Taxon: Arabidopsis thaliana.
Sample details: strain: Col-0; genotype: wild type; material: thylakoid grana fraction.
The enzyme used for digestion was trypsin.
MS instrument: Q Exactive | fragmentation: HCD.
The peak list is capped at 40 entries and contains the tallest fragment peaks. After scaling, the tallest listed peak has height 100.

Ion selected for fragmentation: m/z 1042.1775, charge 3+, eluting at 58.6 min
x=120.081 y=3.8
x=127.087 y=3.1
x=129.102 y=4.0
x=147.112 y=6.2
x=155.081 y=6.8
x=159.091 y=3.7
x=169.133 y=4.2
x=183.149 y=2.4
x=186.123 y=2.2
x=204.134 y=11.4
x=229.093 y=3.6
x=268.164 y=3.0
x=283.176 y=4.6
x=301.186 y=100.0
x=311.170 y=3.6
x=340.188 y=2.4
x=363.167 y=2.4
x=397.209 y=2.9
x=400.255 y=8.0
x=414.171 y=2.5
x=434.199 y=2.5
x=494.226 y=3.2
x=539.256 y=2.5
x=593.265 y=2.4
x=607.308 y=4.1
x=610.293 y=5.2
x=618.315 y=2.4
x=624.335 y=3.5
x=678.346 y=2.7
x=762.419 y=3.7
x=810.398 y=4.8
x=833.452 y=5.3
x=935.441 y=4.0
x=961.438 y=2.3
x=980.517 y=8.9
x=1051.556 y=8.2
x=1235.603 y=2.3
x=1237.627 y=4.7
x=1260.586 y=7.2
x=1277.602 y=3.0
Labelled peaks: none made
Putative peptide: not identified
Observed mass: 3123.511 Da